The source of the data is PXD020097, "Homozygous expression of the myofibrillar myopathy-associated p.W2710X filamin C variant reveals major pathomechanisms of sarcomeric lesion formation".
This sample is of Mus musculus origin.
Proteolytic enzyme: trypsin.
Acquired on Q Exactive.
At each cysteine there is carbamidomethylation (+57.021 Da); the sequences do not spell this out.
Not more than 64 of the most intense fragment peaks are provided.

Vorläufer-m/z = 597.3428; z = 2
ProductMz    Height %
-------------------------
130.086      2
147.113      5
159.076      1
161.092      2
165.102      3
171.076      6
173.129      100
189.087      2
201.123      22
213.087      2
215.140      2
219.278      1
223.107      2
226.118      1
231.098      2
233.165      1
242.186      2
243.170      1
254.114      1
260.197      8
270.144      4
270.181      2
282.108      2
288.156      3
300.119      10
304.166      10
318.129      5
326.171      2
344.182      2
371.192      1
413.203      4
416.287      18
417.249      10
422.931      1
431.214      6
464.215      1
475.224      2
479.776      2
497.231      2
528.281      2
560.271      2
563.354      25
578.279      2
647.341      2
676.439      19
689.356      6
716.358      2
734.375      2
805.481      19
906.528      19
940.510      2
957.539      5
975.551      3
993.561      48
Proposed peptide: SLSTELFK[Formyl]LK, 45%; or SLSTELFK[Formyl]IK, 45%
These differ only by I and L, which have the same mass.
Peak assignments (top candidate):
y1: 147.11
y2: 260.20
y3: 416.29
y4: 563.35
y5: 676.44
y6: 805.48
y7: 906.53
y8: 993.56
b2: 201.12
b3: 288.16
y1-NH3: 130.09
y2-H2O: 242.19
y2-NH3: 243.17
y8-H2O: 975.55
b3-H2O: 270.14
b4-H2O: 371.19
a2: 173.13
internal ST-CO: 161.09
internal ST-H2O: 171.08
internal ST: 189.09
internal TE-H2O: 213.09
internal TE: 231.10
internal K[Formyl]L: 270.18
internal STE-H2O: 300.12
internal FK[Formyl]: 304.17
internal STE: 318.13
internal TEL-H2O: 326.17
internal TEL: 344.18
internal LFK[Formyl]: 417.25
internal LSTE: 431.21